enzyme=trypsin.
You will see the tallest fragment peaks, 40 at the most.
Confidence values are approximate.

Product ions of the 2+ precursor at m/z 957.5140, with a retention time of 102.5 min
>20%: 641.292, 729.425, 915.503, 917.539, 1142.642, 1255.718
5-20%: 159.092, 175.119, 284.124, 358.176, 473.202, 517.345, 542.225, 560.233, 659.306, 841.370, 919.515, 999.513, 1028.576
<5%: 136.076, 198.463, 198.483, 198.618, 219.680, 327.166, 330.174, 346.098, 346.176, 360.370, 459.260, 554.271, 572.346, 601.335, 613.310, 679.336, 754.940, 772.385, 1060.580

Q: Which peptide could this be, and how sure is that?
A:
#1 [Gln->pyro-Glu]-QFVDSVINIWPDLTRK, probability 99%

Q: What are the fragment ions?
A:
| m/z | ion |
|---|---|
| 159.092 | W immonium |
| 358.176 | b3 |
| 473.202 | b4 |
| 517.345 | y4 |
| 542.225 | b5-18 |
| 560.233 | b5 |
| 641.292 | b6-18 |
| 659.306 | b6 |
| 729.425 | y6 |
| 772.385 | b7 |
| 915.503 | y7 |
| 999.513 | b9 |
| 1255.718 | y10 |

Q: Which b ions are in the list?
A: b3, b4, b5, b6, b7 and b9.

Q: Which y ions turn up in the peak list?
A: y4, y6, y7 and y10.

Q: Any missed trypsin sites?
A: 1 missed, following R15.